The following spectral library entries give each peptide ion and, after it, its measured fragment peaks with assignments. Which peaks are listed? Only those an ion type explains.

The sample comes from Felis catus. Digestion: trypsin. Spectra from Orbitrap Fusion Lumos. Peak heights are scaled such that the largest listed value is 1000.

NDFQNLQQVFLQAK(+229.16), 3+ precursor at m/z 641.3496
447.313 Th, 1000 "y2"
376.276 Th, 799 "y1"
575.372 Th, 703 "y3"
120.081 Th, 606 "imm(F)"
688.456 Th, 431 "y4"
230.170 Th, 355 "intact tag"
835.524 Th, 342 "y5"
101.071 Th, 177 "imm(Q)"
558.347 Th, 168 "y3-NH3"
732.330 Th, 146 "b6"
242.150 Th, 143 "internal LQ"
230.077 Th, 142 "b2"
505.204 Th, 139 "b4"
233.165 Th, 121 "internal FL-CO"
377.145 Th, 120 "b3"
619.250 Th, 115 "b5"
715.305 Th, 100 "b6-NH3"
843.363 Th, 84 "b7-NH3"
356.193 Th, 82 "internal QNL"
988.447 Th, 77 "b8"
860.393 Th, 74 "b7"
276.134 Th, 72 "internal FQ"
313.187 Th, 69 "internal LQA"
971.430 Th, 66 "b8-NH3"
602.222 Th, 64 "b5-NH3"
557.361 Th, 63 "y3-H2O"
934.592 Th, 60 "y6"
202.082 Th, 56 "a2"
261.159 Th, 56 "internal FL"
1087.514 Th, 56 "b9"
1070.482 Th, 54 "b9-NH3"
Certainty: almost certain

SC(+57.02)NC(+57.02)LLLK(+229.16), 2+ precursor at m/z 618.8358
489.359 Th, 1000 "y2"
602.443 Th, 905 "y3"
376.275 Th, 753 "y1"
715.527 Th, 415 "y4"
248.069 Th, 271 "b2"
875.557 Th, 216 "y5"
275.080 Th, 205 "internal C(+57.02)N"
989.600 Th, 200 "y6"
230.170 Th, 158 "intact tag"
522.143 Th, 123 "b4"
388.164 Th, 122 "internal NC(+57.02)L"
362.112 Th, 55 "b3"
344.101 Th, 49 "b3-H2O"
220.074 Th, 48 "a2"
435.111 Th, 44 "internal C(+57.02)NC(+57.02)"
274.121 Th, 43 "internal C(+57.02)L"
133.043 Th, 39 "imm(C(cam))"
246.126 Th, 38 "internal C(+57.02)L-CO"
504.133 Th, 37 "b4-H2O"
972.571 Th, 35 "y6-NH3"
247.085 Th, 33 "internal C(+57.02)N-CO"
345.084 Th, 30 "b3-NH3"
635.229 Th, 26 "b5"
501.247 Th, 25 "internal NC(+57.02)LL"
Certainty: almost certain

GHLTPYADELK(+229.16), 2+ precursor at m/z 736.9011
1064.584 Th, 1000 "y7"
195.087 Th, 710 "b2"
308.172 Th, 472 "b3"
230.170 Th, 341 "intact tag"
376.276 Th, 336 "y1"
618.402 Th, 258 "y3"
110.071 Th, 257 "imm(H)"
167.093 Th, 244 "a2"
733.436 Th, 197 "y4"
489.362 Th, 176 "y2"
409.216 Th, 173 "b4"
Certainty: almost certain